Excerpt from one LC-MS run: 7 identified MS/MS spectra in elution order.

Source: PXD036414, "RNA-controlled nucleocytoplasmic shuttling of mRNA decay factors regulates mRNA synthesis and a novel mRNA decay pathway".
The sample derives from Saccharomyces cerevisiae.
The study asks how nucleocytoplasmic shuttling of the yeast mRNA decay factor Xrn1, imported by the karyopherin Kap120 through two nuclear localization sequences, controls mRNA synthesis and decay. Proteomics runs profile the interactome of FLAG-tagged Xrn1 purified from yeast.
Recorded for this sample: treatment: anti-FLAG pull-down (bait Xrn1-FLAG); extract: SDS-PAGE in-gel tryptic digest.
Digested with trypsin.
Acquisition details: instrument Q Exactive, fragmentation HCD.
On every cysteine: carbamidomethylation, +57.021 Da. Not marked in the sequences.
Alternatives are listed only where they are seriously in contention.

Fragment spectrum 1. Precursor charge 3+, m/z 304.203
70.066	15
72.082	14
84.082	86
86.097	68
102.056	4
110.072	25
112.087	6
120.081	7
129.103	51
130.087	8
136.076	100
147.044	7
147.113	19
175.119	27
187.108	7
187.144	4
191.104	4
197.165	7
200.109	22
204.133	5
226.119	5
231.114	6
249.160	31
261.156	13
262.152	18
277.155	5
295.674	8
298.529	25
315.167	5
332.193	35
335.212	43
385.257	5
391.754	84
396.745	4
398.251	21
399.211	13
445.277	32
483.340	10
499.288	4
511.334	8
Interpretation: KIAGRPLR
Confidence: 0.98
Mods: none | Species: Saccharomyces cerevisiae
Peak assignments: 175.119 y1 +R | 385.257 y3 +PL | 335.212 y6++ +AGR | 391.754 y7++ +I | 298.529 precursor-NH3+++ | 398.251 IAGR internal | 70.066 imm P | 84.082 imm K-NH3 | 86.097 imm L/I | 112.087 imm R-NH3

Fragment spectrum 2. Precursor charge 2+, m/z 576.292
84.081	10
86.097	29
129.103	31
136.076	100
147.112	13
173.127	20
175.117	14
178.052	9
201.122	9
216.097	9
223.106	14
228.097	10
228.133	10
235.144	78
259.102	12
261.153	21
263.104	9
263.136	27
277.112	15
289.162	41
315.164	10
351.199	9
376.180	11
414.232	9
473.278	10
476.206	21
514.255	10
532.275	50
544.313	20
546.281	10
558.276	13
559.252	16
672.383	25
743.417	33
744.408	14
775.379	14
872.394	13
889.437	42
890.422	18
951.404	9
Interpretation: YVNTQGIDNK
Confidence: 0.90
Mods: none | Species: Saccharomyces cerevisiae
Peak assignments: 147.112 y1 +K | 261.153 y2 +N | 376.180 y3 +D | 546.281 y5 +GI | 775.379 y7 +TQ | 889.437 y8 +N | 263.136 b2 +YV | 129.103 y1-H2O | 872.394 y8-NH3 | 235.144 a2 | 216.097 NT internal | 315.164 VNT internal | 84.081 imm K-NH3 | 86.097 imm L/I | 136.076 imm Y

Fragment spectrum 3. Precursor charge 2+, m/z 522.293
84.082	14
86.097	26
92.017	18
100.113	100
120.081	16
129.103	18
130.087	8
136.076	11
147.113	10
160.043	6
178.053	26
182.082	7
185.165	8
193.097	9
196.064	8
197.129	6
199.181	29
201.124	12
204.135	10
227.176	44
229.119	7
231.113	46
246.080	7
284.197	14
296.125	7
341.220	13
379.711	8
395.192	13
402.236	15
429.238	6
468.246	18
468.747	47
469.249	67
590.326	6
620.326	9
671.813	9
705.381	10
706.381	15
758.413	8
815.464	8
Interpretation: VENSLVPGTK
Confidence: 0.90
Mods: none | Species: Saccharomyces cerevisiae
Peak assignments: 147.113 y1 +K | 402.236 y4 +PGT | 815.464 y8 | 229.119 b2 +VE | 129.103 y1-H2O | 130.087 y1-NH3 | 201.124 a2 | 84.082 imm K-NH3 | 86.097 imm L/I

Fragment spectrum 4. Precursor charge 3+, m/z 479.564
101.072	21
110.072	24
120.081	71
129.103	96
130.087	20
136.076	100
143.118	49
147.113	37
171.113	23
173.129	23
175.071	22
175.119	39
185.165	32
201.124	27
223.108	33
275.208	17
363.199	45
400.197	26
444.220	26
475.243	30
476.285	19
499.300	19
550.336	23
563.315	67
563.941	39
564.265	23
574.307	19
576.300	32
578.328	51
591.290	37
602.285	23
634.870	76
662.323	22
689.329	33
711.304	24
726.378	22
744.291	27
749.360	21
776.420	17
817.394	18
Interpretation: DSTGHNVYSITSR
Confidence: 0.90
Mods: none | Species: Saccharomyces cerevisiae
Peak assignments: 175.119 y1 +R | 363.199 y3 +TS | 476.285 y4 +I | 563.315 y5 +S | 726.378 y6 +Y | 711.304 b7 | 175.071 a2 | 110.072 imm H | 136.076 imm Y

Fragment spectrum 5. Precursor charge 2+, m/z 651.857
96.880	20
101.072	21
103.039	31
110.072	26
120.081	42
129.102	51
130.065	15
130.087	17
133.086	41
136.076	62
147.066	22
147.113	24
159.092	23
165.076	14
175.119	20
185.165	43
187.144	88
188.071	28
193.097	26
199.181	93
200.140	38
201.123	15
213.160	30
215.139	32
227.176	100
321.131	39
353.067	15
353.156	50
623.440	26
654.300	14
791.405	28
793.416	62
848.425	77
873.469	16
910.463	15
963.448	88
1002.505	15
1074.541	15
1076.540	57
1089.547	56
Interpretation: ILIDGPYGGIER
Confidence: 0.90
Mods: none | Species: Saccharomyces cerevisiae
Peak assignments: 175.119 y1 +R | 791.405 y7 | 848.425 y8 +G | 963.448 y9 +D | 1076.540 y10 +I | 227.176 b2 +IL | 199.181 a2 | 136.076 imm Y

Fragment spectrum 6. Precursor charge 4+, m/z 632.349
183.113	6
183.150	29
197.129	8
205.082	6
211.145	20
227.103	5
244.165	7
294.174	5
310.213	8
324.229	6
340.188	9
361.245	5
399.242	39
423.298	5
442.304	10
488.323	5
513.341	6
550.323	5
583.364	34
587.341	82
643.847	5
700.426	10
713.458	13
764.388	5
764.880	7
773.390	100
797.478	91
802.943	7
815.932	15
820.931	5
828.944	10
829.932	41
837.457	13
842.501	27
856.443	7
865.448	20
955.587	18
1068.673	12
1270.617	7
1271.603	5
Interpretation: KFIVTEGIFHNSGDLAPLPELTK
Confidence: 0.90
Mods: none | Species: Saccharomyces cerevisiae
Peak assignments: 361.245 y3 +LTK | 587.341 y5 +PE | 294.174 y5++ | 700.426 y6 +L | 797.478 y7 +P | 399.242 y7++ | 488.323 b4 | 643.847 b11++ | 773.390 b14++ +SGD | 829.932 b15++ +L | 865.448 b16++ +A | 764.388 b14-H2O++ | 764.880 b14-NH3++ | 820.931 b15-H2O++ | 856.443 b16-H2O++ | 183.150 PL-CO internal | 211.145 PL internal | 227.103 PE internal | 340.188 LPE internal | 550.323 PLPEL internal
Probably mixed in: VPLIESLAPVVK (2+), giving 197.129 b2 | 310.213 b3 | 423.298 b4 | 442.304 y4 | 513.341 y5 | 713.458 y7 | 842.501 y8 | 955.587 y9 | 1068.673 y10

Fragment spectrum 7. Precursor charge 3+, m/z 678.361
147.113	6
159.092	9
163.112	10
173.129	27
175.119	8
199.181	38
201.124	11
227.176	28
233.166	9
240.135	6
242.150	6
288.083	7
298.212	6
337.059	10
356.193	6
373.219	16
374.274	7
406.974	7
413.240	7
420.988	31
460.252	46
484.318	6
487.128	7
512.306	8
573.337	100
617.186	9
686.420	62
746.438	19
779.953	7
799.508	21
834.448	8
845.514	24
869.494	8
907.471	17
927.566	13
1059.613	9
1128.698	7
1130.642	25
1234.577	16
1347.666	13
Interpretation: EKWTEFDGLGALIISPTR
Confidence: 0.90
Mods: none | Species: Saccharomyces cerevisiae
Peak assignments: 175.119 y1 +R | 373.219 y3 +PT | 460.252 y4 +S | 573.337 y5 +I | 686.420 y6 +I | 799.508 y7 +L | 927.566 y9 +GA | 1234.577 b11 | 1347.666 b12 +L | 356.193 y3-NH3 | 240.135 b2-H2O | 173.129 IS-CO internal | 199.181 LI-CO internal | 201.124 IS internal | 227.176 LI internal | 242.150 LGA internal | 298.212 ALI internal | 159.092 imm W